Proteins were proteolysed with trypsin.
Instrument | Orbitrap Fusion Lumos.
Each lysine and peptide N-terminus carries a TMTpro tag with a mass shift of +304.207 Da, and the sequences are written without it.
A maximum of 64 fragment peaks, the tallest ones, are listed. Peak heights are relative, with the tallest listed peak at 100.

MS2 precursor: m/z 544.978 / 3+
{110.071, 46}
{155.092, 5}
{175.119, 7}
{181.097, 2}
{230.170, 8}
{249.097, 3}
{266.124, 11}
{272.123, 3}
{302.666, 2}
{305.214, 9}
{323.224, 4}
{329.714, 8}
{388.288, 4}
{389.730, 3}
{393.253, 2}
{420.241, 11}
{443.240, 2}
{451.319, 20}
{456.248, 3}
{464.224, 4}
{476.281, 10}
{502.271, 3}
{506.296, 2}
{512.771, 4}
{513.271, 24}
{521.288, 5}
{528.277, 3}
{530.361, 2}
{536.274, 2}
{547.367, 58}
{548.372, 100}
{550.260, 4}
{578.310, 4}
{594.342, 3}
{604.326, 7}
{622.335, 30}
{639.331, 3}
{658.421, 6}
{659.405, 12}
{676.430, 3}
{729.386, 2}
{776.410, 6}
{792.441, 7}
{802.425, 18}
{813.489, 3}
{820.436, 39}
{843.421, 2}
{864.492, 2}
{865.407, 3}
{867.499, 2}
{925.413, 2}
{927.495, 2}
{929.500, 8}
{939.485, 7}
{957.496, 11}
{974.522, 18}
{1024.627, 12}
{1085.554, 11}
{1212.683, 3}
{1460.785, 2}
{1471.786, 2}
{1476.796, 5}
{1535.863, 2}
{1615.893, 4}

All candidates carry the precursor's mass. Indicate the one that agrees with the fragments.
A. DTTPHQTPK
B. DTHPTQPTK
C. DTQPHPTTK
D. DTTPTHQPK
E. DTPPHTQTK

D; DTTPTHQPK. Matched b and y ions: 7 for A, 3 for B, 3 for C, 11 for D and 3 for E.

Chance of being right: 99%
Peaks accounted for:
imm. H	110.071
internal HQ	266.124
intact tag	305.214
b1	420.241
y1	451.319
internal PTHQ	464.224
y6++	506.296
b2	521.288
y2-H2O	530.361
y2	548.372
a3	594.342
b3-H2O	604.326
b3	622.335
y3-H2O	658.421
y3-NH3	659.405
y3	676.430
a5	792.441
b5-H2O	802.425
y4	813.489
b5	820.436
a6	929.500
b6-H2O	939.485
b6	957.496
b7	1085.554